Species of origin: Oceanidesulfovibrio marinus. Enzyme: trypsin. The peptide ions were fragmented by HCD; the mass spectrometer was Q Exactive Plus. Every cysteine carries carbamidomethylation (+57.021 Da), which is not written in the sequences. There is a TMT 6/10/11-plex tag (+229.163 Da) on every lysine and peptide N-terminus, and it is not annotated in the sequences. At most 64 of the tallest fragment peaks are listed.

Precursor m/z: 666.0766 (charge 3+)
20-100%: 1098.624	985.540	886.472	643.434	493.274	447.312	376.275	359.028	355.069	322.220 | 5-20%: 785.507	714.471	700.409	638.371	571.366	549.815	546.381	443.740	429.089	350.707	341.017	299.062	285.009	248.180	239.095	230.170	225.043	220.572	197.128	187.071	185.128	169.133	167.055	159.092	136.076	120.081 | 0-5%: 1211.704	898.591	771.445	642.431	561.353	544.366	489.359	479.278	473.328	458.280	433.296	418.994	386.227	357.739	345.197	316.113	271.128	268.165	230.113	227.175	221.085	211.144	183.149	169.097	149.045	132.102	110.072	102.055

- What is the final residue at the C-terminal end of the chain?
  Lysine, K.

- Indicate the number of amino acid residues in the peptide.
  Length: 15 residues.

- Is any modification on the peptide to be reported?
  Negative.

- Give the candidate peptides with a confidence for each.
  EVLEADVLIAAPVAK, 0.99

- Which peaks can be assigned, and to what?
  376.275 = y1, 447.312 = y2, 546.381 = y3, 643.434 = y4, 322.220 = y4²⁺, 714.471 = y5, 357.739 = y5²⁺, 785.507 = y6, 898.591 = y7, 458.280 = b2, 571.366 = b3, 700.409 = b4, 771.445 = b5, 886.472 = b6, 985.540 = b7, 1098.624 = b8, 1211.704 = b9, 169.097 = int AP, 169.133 = int PV-CO, 185.128 = int IA, 187.071 = int AD, 197.128 = int PV, 227.175 = int LI, 268.165 = int APV, 316.113 = int EAD, 102.055 = Imm-E, 230.170 = whole tag

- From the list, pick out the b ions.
  b2, b3, b4, b5, b6, b7, b8 and b9.